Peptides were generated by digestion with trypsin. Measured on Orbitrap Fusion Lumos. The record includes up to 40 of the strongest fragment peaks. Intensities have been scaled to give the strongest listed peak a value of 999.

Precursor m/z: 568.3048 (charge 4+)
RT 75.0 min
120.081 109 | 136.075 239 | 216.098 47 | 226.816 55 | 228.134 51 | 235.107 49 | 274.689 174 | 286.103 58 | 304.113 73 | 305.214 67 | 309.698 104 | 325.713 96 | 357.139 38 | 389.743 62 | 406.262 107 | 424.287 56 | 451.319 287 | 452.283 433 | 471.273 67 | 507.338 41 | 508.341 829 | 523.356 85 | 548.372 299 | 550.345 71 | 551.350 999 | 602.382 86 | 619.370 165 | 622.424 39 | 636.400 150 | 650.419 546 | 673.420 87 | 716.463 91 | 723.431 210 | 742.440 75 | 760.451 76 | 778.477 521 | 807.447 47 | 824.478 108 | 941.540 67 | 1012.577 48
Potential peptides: {"[TMTpro]-FVVQYATDSMTSQGK[TMTpro]": "99%"}
Mods: a TMTpro tag on the N-terminus and a TMTpro tag on K15; Formula: C88[13C]14H162N20[15N]4O31S; Mass error: -0.4 ppm; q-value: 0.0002
Peak annotations:
120.081 109 Imm-F | 136.075 239 Imm-Y | 216.098 47 internal-SQ | 226.816 55 ? | 228.134 51 internal-VQ | 235.107 49 internal-YA | 274.689 174 ? | 286.103 58 internal-TDS-H2O | 304.113 73 internal-TDS | 305.214 67 whole tag | 309.698 104 ? | 325.713 96 ? | 357.139 38 ? | 389.743 62 ? | 406.262 107 ? | 424.287 56 a1+ | 451.319 287 y1+ | 452.283 433 b1+ | 471.273 67 ? | 507.338 41 ? | 508.341 829 y2+ | 523.356 85 a2+ | 548.372 299 ? | 550.345 71 ? | 551.350 999 b2+ | 602.382 86 ? | 619.370 165 y3-NH3+ | 622.424 39 a3+ | 636.400 150 y3+ | 650.419 546 b3+ | 673.420 87 ? | 716.463 91 ? | 723.431 210 y4+ | 742.440 75 ? | 760.451 76 ? | 778.477 521 b4+ | 807.447 47 y5-NH3+ | 824.478 108 y5+ | 941.540 67 b5+ | 1012.577 48 b6+
Likely co-fragmented peptide: [TMTpro]-TPVASFQGGFASVPAPK[TMTpro], 4+, precursor 568.08. Ions: y2+ 548.372, b3+ 602.382, b4+ 673.420, y4+ 716.463, b5+ 760.451